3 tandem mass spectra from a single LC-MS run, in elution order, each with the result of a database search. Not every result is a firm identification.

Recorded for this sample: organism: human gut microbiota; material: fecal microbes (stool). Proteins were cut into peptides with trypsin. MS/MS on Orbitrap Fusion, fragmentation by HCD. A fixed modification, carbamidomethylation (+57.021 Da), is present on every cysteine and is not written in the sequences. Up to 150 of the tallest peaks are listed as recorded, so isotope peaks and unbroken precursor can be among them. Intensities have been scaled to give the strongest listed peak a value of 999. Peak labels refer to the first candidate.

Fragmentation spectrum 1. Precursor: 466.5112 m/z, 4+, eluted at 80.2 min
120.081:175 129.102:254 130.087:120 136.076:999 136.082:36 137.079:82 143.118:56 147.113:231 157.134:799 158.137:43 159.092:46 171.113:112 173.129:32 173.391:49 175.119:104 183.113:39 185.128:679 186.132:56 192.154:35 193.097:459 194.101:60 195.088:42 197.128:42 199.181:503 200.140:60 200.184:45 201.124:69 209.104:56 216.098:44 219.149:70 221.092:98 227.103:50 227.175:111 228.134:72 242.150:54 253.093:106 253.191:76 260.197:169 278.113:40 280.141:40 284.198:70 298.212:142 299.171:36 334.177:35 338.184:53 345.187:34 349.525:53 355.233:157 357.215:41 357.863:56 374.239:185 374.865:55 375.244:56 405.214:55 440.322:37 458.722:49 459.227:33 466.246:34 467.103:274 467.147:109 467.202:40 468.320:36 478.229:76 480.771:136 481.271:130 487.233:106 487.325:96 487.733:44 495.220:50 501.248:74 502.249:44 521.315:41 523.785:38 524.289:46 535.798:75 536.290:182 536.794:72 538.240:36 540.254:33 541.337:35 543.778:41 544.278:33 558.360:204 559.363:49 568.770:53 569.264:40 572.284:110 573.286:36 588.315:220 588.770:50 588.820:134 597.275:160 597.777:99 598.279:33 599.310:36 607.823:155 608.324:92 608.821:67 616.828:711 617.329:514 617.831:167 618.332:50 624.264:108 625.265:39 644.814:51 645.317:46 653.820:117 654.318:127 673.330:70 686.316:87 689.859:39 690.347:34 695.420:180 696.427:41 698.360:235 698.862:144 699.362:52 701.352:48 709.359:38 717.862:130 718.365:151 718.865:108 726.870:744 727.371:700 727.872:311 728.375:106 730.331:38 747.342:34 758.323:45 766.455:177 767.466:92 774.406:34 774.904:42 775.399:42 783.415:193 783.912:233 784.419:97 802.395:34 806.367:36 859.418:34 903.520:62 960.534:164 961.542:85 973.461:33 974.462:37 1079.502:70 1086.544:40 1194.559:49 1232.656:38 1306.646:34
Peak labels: 147.11 (y1 +K), 260.20 (y2 +L), 374.24 (y3 +N), 487.33 (y4 +L), 558.36 (y5 +A), 695.42 (y6 +H), 766.46 (y7 +A), 903.52 (y8 +H), 960.53 (y9 +G), 480.77 (y9^2), 588.32 (y11^2 +SQ), 1232.66 (y12 +G), 616.83 (y12^2), 698.36 (y13^2 +Y), 726.87 (y14^2 +G), 783.42 (y15^2 +I), 185.13 (b2 +IA), 298.21 (b3 +I), 468.32 (b5 +IG), 129.10 (y1-H2O), 130.09 (y1-NH3), 357.22 (y3-NH3), 541.34 (y5-NH3), 536.29 (y10-NH3^2), 607.82 (y12-H2O^2), 717.86 (y14-H2O^2), 718.37 (y14-NH3^2), 774.41 (y15-H2O^2), 774.90 (y15-NH3^2), 157.13 (a2), 440.32 (a5), 143.12 (int(IG-CO)), 171.11 (int(IG)), 193.10 (int(GY-CO)), 195.09 (int(GH)), 199.18 (int(II-CO)), 200.14 (int(LN-CO)), 209.10 (int(HA)), 216.10 (int(SQ)), 221.09 (int(GY)), 227.18 (int(II)), 228.13 (int(LN)), 278.11 (int(GYG)), 280.14 (int(AHA)), 284.20 (int(IIG)), 299.17 (int(ALN)), 334.18 (int(IGY)), 355.23 (int(AIIG)), 136.08 (Y immonium), 137.08 (Y immonium isotope), 158.14 (a2 isotope), 186.13 (b2 isotope), 194.10 (int(GY-CO) isotope), 200.18 (int(II-CO) isotope), 375.24 (y3 isotope), 481.27 (y9^2 isotope), 536.79 (y10-NH3^2 isotope), 559.36 (y5 isotope), 588.82 (y11^2 isotope), 608.32 (y12-H2O^2 isotope), 608.82 (y12-H2O^2 2nd isotope), 617.33 (y12^2 isotope), 617.83 (y12^2 2nd isotope), 618.33 (y12^2 3rd isotope), 696.43 (y6 isotope), 698.86 (y13^2 isotope), 699.36 (y13^2 2nd isotope), 718.87 (y14-NH3^2 isotope), 727.37 (y14^2 isotope), 727.87 (y14^2 2nd isotope), 728.38 (y14^2 3rd isotope), 775.40 (y15-NH3^2 isotope), 783.91 (y15^2 isotope), 784.42 (y15^2 2nd isotope), 961.54 (y9 isotope)
ID: IAIIGYGSQGHAHALNLK
Conf.: firm, 99%

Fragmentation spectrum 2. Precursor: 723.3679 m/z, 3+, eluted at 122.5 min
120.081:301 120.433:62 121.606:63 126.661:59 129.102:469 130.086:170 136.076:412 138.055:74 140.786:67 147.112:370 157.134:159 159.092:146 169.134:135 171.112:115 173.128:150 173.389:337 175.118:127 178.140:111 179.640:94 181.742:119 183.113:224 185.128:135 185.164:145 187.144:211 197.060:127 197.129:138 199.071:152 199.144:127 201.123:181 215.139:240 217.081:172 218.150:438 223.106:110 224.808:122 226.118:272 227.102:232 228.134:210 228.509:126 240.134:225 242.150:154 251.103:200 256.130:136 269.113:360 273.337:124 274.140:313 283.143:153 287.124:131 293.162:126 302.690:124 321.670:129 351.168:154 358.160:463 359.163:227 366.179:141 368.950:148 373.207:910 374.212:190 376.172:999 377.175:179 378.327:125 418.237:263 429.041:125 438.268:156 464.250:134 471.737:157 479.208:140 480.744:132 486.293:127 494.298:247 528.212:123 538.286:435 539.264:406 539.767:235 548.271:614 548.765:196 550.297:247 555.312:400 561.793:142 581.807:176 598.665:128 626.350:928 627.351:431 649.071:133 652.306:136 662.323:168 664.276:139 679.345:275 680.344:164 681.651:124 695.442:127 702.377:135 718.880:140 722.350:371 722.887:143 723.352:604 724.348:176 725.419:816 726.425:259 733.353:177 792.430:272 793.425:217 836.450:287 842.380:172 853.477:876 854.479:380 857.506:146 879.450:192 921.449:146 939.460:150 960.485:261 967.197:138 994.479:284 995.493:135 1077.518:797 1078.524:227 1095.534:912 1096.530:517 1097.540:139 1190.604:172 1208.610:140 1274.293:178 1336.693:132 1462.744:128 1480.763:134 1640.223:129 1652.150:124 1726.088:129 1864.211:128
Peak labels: no ion series assigned
ID: no confident match

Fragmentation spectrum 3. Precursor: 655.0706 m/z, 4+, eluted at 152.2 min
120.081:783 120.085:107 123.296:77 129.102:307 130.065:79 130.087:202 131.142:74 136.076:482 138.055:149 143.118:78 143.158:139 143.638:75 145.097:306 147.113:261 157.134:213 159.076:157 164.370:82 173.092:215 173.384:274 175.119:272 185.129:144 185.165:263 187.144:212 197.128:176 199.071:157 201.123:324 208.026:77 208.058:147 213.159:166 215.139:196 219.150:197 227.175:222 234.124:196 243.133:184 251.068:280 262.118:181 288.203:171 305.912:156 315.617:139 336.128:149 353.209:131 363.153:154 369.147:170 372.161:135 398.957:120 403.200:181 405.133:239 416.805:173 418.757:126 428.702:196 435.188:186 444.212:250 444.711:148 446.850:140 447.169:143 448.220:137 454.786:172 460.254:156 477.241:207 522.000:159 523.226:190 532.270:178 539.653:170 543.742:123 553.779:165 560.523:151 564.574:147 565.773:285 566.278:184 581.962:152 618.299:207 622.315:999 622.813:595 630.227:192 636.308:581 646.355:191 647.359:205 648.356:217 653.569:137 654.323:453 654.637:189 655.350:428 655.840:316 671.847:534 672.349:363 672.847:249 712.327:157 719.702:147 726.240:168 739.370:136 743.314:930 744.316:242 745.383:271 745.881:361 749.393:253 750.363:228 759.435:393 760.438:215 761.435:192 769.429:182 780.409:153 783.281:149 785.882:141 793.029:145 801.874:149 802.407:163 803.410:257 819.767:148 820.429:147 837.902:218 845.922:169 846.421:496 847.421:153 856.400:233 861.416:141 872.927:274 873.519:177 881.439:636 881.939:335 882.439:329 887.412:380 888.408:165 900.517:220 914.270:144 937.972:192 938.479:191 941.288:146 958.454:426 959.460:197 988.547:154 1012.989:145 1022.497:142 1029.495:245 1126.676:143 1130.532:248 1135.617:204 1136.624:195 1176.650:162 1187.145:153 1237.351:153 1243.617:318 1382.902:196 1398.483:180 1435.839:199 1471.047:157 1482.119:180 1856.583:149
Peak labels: 175.12 (y1 +R), 477.24 (y4 +SNT), 750.36 (y6 +CI), 887.41 (y7 +H), 444.21 (y7^2), 958.45 (y8 +A), 1029.50 (y9 +A), 1130.53 (y10 +T), 565.77 (y10^2), 1243.62 (y11 +L), 622.32 (y11^2), 671.85 (y12^2 +V), 745.38 (y13^2 +F), 802.41 (y14^2 +N), 845.92 (y15^2 +S), 881.44 (y16^2 +A), 937.97 (y17^2 +I), 630.23 (b6), 315.62 (b6^2), 743.31 (b7 +L), 372.16 (b7^2), 856.40 (b8 +I), 428.70 (b8^2), 872.93 (y16-NH3^2), 199.07 (b3-H2O^2), 363.15 (b7-H2O^2), 785.88 (b15-H2O^2), 448.22 (int(SNFV)), 120.08 (F immonium), 444.71 (y7^2 isotope), 566.28 (y10^2 isotope), 622.81 (y11^2 isotope), 672.35 (y12^2 isotope), 672.85 (y12^2 2nd isotope), 744.32 (b7 isotope), 745.88 (y13^2 isotope), 881.94 (y16^2 isotope), 882.44 (y16^2 2nd isotope), 888.41 (y7 isotope), 938.48 (y17^2 isotope), 959.46 (y8 isotope)
ID: H[Oxidation]TCGGTLIASNFVLTAAHCISNTR
Conf.: fair, 70%